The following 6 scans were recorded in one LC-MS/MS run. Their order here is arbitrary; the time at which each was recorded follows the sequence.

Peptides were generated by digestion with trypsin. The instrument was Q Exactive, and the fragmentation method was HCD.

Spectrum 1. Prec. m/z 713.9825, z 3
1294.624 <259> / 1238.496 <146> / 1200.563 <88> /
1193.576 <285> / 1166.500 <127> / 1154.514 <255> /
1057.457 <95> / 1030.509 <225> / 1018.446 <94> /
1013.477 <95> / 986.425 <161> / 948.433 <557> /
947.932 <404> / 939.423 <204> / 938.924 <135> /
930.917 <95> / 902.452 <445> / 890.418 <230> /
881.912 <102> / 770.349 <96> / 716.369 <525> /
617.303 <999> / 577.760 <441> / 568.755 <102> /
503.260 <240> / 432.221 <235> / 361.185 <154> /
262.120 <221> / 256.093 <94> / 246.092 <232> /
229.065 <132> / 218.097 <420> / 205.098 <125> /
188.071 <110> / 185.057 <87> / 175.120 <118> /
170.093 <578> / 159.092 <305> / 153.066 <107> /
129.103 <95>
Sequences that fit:
1. NMDGFGSHTYQWVNAAGER, probability 99%
Ion assignments: 159.092 -> imm W, 175.120 -> y1, 205.098 -> internal GF, 218.097 -> a2, 229.065 -> b2-NH3, 246.092 -> b2, 262.120 -> internal GFG, 361.185 -> y3, 432.221 -> y4, 503.260 -> y5, 617.303 -> y6, 716.369 -> y7, 881.912 -> y16-NH3++, 890.418 -> y16++, 902.452 -> y8, 938.924 -> y17-H2O++, 939.423 -> y17-NH3++, 947.932 -> y17++, 948.433 -> y17++ M+1, 1013.477 -> y9-NH3, 1030.509 -> y9, 1193.576 -> y10, 1238.496 -> b11, 1294.624 -> y11
RT (min): 57.6

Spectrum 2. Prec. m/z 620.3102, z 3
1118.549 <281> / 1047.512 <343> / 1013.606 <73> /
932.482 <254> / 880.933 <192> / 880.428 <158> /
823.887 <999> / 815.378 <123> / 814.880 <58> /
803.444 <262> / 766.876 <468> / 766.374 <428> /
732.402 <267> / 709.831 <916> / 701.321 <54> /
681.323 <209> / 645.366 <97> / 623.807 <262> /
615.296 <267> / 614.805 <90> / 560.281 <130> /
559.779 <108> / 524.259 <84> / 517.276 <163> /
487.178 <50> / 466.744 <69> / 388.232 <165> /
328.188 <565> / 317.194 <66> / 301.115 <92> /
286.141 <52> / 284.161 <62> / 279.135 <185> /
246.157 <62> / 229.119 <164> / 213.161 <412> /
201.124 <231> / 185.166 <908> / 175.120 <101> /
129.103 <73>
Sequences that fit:
1. VLDLGDQADEASKEAAAR, probability 99%
Ion assignments: 175.120 -> y1, 185.166 -> a2, 201.124 -> internal LD-CO, 213.161 -> b2, 229.119 -> internal LD, 246.157 -> y2, 286.141 -> internal DLG, 301.115 -> internal GDQ, 317.194 -> y3, 328.188 -> b3, 388.232 -> y4, 466.744 -> y9++, 517.276 -> y5, 524.259 -> y10++, 559.779 -> y11++, 560.281 -> y11++ M+1, 614.805 -> y12-H2O++, 615.296 -> y12-NH3++, 623.807 -> y12++, 645.366 -> y6, 681.323 -> y13++, 701.321 -> y14-NH3++, 709.831 -> y14++, 732.402 -> y7, 766.374 -> y15++, 766.876 -> y15++ M+1, 803.444 -> y8, 814.880 -> y16-H2O++, 815.378 -> y16-NH3++, 823.887 -> y16++, 880.428 -> y17++, 880.933 -> y17++ M+1, 932.482 -> y9, 1047.512 -> y10, 1118.549 -> y11
RT (min): 46.2

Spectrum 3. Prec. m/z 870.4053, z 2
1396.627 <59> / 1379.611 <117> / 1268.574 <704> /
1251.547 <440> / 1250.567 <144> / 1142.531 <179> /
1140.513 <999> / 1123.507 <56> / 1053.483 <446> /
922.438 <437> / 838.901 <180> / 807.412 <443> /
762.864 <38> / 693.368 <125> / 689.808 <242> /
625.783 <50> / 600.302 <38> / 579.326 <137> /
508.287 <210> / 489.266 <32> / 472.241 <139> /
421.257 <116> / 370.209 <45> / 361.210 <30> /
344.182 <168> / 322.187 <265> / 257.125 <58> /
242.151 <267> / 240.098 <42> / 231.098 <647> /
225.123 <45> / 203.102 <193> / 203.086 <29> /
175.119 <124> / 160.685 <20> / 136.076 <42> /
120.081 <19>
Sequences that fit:
1. TELQQSMDNNASVFR, probability 99%
Ion assignments: 120.081 -> imm F, 175.119 -> y1, 203.102 -> a2, 231.098 -> b2, 242.151 -> internal LQ, 257.125 -> internal QQ, 322.187 -> y2, 344.182 -> b3, 370.209 -> internal LQQ, 421.257 -> y3, 472.241 -> b4, 508.287 -> y4, 579.326 -> y5, 600.302 -> b5, 625.783 -> y11-H2O++, 689.808 -> y12-H2O++, 693.368 -> y6, 807.412 -> y7, 922.438 -> y8, 1053.483 -> y9, 1140.513 -> y10, 1250.567 -> y11-H2O, 1251.547 -> y11-NH3, 1268.574 -> y11, 1379.611 -> y12-NH3, 1396.627 -> y12
RT (min): 52.1

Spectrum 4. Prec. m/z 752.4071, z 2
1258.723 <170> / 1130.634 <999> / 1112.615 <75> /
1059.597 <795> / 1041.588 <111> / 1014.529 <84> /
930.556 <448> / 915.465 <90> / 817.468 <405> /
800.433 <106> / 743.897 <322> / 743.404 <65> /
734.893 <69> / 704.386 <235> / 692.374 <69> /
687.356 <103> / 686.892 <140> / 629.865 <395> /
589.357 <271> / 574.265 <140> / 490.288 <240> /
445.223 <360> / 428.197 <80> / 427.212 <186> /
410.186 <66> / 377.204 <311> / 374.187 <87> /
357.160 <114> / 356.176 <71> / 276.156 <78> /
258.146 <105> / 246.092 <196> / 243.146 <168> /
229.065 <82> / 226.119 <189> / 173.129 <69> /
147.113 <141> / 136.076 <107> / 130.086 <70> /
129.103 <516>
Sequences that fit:
1. MNKAELIDVLTEK, probability 99%
Ion assignments: 129.103 -> y1-H2O, 130.086 -> y1-NH3, 147.113 -> y1, 229.065 -> b2-NH3, 243.146 -> internal NK, 246.092 -> b2, 258.146 -> y2-H2O, 276.156 -> y2, 356.176 -> b3-H2O, 357.160 -> b3-NH3, 374.187 -> b3, 377.204 -> y3, 427.212 -> b4-H2O, 428.197 -> b4-NH3, 445.223 -> b4, 490.288 -> y4, 574.265 -> b5, 589.357 -> y5, 629.865 -> y11++, 686.892 -> y12++, 687.356 -> b6, 704.386 -> y6, 743.404 -> precursor-H2O++, 743.897 -> precursor-NH3++, 800.433 -> b7, 817.468 -> y7, 915.465 -> b8, 930.556 -> y8, 1014.529 -> b9, 1041.588 -> y9-H2O, 1059.597 -> y9, 1112.615 -> y10-H2O, 1130.634 -> y10, 1258.723 -> y11
RT (min): 63.5

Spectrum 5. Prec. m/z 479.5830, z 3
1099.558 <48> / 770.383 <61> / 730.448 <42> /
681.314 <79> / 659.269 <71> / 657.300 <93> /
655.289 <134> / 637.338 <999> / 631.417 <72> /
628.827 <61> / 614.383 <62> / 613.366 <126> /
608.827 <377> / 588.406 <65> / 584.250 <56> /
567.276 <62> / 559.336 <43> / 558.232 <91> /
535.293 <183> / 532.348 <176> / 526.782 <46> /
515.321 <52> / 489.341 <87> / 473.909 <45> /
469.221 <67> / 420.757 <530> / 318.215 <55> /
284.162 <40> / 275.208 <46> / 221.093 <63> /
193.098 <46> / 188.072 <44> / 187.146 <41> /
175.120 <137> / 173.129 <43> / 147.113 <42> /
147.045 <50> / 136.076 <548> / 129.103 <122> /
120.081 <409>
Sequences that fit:
1. YGFNDARPVLER, probability 99%
Ion assignments: 120.081 -> imm F, 136.076 -> imm Y, 175.120 -> y1, 193.098 -> a2, 221.093 -> b2, 420.757 -> y7++, 473.909 -> precursor-NH3+++, 526.782 -> y9-NH3++, 535.293 -> y9++, 608.827 -> y10++, 613.366 -> y5, 628.827 -> y11-NH3++, 637.338 -> y11++
Further peaks fit a co-eluting peptide: HIMGQNVADYMR [z=3] - 469.221 -> y3, 567.276 -> b5, 584.250 -> y4, 655.289 -> y5, 681.314 -> b6
RT (min): 48.6

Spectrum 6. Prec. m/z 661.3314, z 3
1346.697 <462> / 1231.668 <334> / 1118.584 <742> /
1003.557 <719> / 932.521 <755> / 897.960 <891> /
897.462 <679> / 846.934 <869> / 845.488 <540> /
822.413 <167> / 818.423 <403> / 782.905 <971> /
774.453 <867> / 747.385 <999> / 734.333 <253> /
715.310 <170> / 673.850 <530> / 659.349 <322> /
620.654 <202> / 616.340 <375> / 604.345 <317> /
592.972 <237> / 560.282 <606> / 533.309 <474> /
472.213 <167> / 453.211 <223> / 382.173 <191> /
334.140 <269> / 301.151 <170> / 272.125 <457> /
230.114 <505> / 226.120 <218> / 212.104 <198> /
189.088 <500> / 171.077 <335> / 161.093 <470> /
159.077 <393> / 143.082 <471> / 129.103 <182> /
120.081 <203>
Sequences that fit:
1. STTGAAFDLDASAIGAGSNKK, probability 99%
Ion assignments: 120.081 -> imm F, 129.103 -> y1-H2O, 143.082 -> internal AA, 159.077 -> internal TG, 161.093 -> a2, 171.077 -> b2-H2O, 189.088 -> b2, 212.104 -> internal TGA-H2O, 230.114 -> internal TGA, 272.125 -> b3-H2O, 301.151 -> internal TGAA, 334.140 -> internal AFD, 533.309 -> y5, 604.345 -> y6, 616.340 -> y13++, 673.850 -> y14++, 747.385 -> y15++, 774.453 -> y8, 782.905 -> y16++, 818.423 -> y17++, 845.488 -> y9, 846.934 -> y18++, 897.462 -> y19++, 897.960 -> y19++ M+1, 932.521 -> y10, 1003.557 -> y11, 1118.584 -> y12, 1231.668 -> y13, 1346.697 -> y14
RT (min): 53.1